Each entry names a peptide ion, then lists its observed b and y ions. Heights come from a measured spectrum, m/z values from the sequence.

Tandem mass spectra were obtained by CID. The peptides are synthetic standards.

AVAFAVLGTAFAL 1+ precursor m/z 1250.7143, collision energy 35
559.324 : 2.0 b6
672.408 : 4.0 b7
692.398 : 2.0 y7
729.429 : 3.0 b8
830.477 : 7.0 b9
862.503 : 1.0 y9
901.514 : 20.0 b10
1048.583 : 40.0 b11
1119.620 : 100.0 b12

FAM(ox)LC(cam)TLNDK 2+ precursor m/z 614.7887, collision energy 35
219.113 : 10.0 b2
262.140 : 12.0 y2
366.148 : 37.0 b3
376.183 : 37.0 y3
479.232 : 21.0 b4
489.267 : 22.0 y4
505.736 : 100.0 y8 2+
541.254 : 24.0 y9 2+
590.314 : 46.0 y5
639.263 : 20.0 b5
740.311 : 11.0 b6
750.345 : 95.0 y6
853.395 : 21.0 b7
863.429 : 91.0 y7
967.438 : 11.0 b8
1010.465 : 52.0 y8
1081.502 : 5.0 y9
1082.464 : 11.0 b9

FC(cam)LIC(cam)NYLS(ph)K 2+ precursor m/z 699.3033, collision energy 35
308.106 : 81.0 b2
314.111 : 16.0 y2
421.190 : 100.0 b3
427.195 : 6.0 y3
432.670 : 2.0 y6 2+
489.212 : 5.0 y7 2+
534.274 : 61.0 b4
545.754 : 12.0 y8 2+
590.259 : 20.0 y4
625.769 : 27.0 y9 2+
704.302 : 2.0 y5
808.348 : 10.0 b6
864.332 : 66.0 y6
971.411 : 11.0 b7
977.416 : 82.0 y7
1084.495 : 12.0 b8
1090.500 : 95.0 y8
1250.531 : 4.0 y9
1251.494 : 4.0 b9

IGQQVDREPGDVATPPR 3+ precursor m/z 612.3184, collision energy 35
175.119 : 2.0 y1
271.158 : 1.0 y5 2+
272.172 : 4.0 y2
299.171 : 8.0 b3
369.224 : 35.0 y3
378.206 : 1.0 y7 2+
399.217 : 3.0 b7 2+
427.230 : 15.0 b4
455.243 : 35.0 y9 2+
463.738 : 12.0 b8 2+
470.272 : 67.0 y4
512.265 : 19.0 b9 2+
519.764 : 6.0 y10 2+
526.298 : 23.0 b5
540.775 : 7.0 b10 2+
541.309 : 100.0 y5
597.815 : 15.0 y11 2+
598.289 : 95.0 b11 2+
640.378 : 36.0 y6
641.325 : 13.0 b6
647.823 : 95.0 b12 2+
655.328 : 59.0 y12 2+
683.341 : 64.0 b13 2+
704.863 : 40.0 y13 2+
733.865 : 32.0 b14 2+
755.405 : 11.0 y7
768.892 : 46.0 y14 2+
782.392 : 2.0 b15 2+
797.426 : 5.0 b7
812.426 : 9.0 y8
832.921 : 13.0 y15 2+
861.432 : 40.0 y16 2+
909.479 : 12.0 y9
926.469 : 32.0 b8
1038.521 : 2.0 y10
1195.570 : 3.0 b11